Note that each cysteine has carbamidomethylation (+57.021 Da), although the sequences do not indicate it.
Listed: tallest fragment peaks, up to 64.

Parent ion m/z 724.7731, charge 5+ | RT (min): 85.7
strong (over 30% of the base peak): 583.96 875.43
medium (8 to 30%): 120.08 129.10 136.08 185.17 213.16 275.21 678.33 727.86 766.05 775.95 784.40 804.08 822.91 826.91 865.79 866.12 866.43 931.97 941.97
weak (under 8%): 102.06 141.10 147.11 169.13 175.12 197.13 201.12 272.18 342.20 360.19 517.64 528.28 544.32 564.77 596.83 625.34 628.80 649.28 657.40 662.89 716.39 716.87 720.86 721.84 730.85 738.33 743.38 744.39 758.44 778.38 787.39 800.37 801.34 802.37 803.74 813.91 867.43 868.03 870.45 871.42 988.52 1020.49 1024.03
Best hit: ATKSPEEGAETPVYLALLPPDAEGPHGQFVQDKK
Chance of being right: 90%
Modified residues: none; Monoisotopic mass: 3618.8206 Da; Intensity explained: 55%; Cleavages seen: 12 of 33; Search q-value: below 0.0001; Species: Mus musculus; Observed mass: 3618.829 Da; Residues the ladder does not order: A1-G8, E10-Y14, A22-D32
Peak labels: 147.11 is y1 | 275.21 is y2 | 720.86 is y13²⁺ | 778.38 is y14²⁺ | 826.91 is y15²⁺ | 875.43 is y16²⁺ | 583.96 is y16³⁺ | 931.97 is y17²⁺ | 988.52 is y18²⁺ | 1024.03 is y19²⁺ | 800.37 is b8 | 871.42 is b9 | 730.85 is b14²⁺ | 787.39 is b15²⁺ | 822.91 is b16²⁺ | 129.10 is y1-H2O | 866.43 is y16-H2O²⁺ | 721.84 is b14-H2O²⁺ | 813.91 is b16-H2O²⁺ | 870.45 is b17-H2O²⁺ | 169.13 is internal PV-CO | 197.13 is internal PV | 360.19 is internal PVY | 544.32 is internal PVYLA | 657.40 is internal PVYLAL | 102.06 is imm. E | 120.08 is imm. F | 136.08 is imm. Y

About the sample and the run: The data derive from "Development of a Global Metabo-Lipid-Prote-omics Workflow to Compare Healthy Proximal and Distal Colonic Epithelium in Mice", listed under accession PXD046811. Derived from Mus musculus. The sample: genotype: wild type; health: healthy. Protein cleavage by trypsin. Data were collected with HCD fragmentation on Q Exactive HF-X.